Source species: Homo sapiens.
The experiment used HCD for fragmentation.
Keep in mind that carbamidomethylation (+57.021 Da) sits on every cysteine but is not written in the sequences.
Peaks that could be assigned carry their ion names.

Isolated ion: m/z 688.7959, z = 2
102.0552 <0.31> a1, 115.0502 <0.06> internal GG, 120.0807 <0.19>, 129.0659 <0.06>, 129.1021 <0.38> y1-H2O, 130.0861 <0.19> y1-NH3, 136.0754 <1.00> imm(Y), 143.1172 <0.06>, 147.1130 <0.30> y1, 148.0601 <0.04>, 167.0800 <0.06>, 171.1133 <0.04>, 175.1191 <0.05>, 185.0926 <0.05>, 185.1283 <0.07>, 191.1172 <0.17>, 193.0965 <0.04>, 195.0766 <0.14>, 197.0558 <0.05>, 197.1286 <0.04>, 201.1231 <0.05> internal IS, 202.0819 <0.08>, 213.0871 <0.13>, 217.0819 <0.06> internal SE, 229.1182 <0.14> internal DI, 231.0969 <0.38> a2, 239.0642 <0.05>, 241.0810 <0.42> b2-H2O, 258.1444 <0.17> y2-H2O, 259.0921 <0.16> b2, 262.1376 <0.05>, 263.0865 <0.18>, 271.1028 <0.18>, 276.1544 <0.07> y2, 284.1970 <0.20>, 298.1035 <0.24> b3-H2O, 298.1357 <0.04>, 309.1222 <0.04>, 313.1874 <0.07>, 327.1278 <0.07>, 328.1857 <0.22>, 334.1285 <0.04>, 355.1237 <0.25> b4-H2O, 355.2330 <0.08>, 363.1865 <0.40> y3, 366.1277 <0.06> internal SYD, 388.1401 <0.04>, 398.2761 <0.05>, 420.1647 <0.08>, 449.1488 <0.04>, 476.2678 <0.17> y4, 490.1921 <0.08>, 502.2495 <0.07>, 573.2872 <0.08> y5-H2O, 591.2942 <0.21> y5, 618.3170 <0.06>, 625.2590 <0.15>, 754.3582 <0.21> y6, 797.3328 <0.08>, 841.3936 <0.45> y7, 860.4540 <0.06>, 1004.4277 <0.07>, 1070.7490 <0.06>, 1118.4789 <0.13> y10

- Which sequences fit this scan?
  EEGGYSYDISEK
Estimated confidence: 99%